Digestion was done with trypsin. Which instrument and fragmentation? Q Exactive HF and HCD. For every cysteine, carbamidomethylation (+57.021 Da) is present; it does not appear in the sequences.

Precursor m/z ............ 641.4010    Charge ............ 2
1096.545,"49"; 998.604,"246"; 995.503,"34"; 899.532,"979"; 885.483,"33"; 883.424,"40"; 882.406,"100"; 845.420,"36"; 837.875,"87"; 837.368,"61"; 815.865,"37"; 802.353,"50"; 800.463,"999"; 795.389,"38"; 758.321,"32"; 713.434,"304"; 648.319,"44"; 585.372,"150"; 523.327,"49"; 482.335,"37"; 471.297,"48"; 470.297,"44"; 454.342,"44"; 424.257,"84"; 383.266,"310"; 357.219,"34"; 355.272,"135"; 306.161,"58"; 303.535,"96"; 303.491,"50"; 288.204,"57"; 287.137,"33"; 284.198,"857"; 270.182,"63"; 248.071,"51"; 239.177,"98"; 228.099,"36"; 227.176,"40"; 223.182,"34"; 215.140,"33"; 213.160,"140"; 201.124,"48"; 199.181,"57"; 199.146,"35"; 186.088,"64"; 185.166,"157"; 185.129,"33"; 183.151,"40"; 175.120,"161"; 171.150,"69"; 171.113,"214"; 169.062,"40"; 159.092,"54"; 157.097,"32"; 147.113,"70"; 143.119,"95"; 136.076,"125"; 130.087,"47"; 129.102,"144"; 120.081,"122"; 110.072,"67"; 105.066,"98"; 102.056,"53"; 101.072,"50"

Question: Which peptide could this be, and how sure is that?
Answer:
  GLLVVSAGPTVIR, confident, 99%

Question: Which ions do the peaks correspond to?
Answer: 143.119 [a2]; 171.113 [b2]; 171.150 [internal VV-CO]; 175.120 [y1]; 185.166 [internal LV-CO]; 199.146 [internal VV]; 199.181 [internal LL-CO]; 201.124 [internal TV]; 213.160 [internal LV]; 227.176 [internal LL]; 284.198 [b3]; 288.204 [y2]; 355.272 [a4]; 357.219 [y7++]; 383.266 [b4]; 454.342 [a5]; 471.297 [y4-NH3]; 482.335 [b5]; 585.372 [y5]; 713.434 [y7]; 800.463 [y8]; 899.532 [y9]; 998.604 [y10]

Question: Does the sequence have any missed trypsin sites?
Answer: None were missed.